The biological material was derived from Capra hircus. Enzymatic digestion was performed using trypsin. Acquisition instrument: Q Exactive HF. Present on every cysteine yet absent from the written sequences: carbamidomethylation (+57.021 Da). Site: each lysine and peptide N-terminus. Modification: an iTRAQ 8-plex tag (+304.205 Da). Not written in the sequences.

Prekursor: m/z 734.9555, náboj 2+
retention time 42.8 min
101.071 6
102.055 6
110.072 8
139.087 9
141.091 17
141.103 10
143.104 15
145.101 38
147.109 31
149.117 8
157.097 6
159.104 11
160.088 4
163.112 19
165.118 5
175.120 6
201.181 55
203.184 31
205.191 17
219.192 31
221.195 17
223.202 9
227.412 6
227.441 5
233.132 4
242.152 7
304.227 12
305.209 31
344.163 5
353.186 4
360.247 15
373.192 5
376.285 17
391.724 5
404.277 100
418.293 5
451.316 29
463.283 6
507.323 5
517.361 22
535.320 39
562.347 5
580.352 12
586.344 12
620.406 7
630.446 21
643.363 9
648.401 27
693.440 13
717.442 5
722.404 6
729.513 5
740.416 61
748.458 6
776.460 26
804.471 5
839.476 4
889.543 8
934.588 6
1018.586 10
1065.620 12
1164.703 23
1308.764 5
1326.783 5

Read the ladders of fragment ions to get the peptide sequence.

A precursor at m/z 734.9555 with charge 2+ means a neutral mass of 1467.896 Da.

y ions: C-terminus first, starting mass water plus a proton (19.018):
y1 451.316: +432.298 = K(+304.21)
y2 580.352: +129.036 = E
y3 693.440: +113.088 = L/I
y5 934.588: +241.148 = maybe L/I + Q; order not shown
y6 1065.620: +131.032 = M
Delta (MH+ - last y): 403.28 = V with the terminal +304.21

b series, N-terminal end first, starting from the mass of a proton (1.007):
b1 404.277: +403.270 = V with the terminal +304.21
b2 535.320: +131.043 = M
b3 648.401: +113.081 = L/I
b4 776.460: +128.059 = Q
b5 889.543: +113.083 = L/I
b6 1018.586: +129.043 = E
From the end of the b ladder to the whole peptide (MH+, less water): 432.31 = K(+304.21)

The assignment is VMLQLEK, and calculation gives its mass as 1467.894 Da. The ladders do not distinguish L from I.

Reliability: 0.99
Peak labels: 451.316 y1+, 580.352 y2+, 693.440 y3+, 934.588 y5+, 1065.620 y6+, 404.277 b1+, 535.320 b2+, 648.401 b3+, 776.460 b4+, 889.543 b5+, 1018.586 b6+, 562.347 y2-H2O+, 804.471 y4-NH3+, 376.285 a1+, 507.323 a2+, 620.406 a3+, 101.071 immonium Q, 102.055 immonium E, 305.209 cleaved tag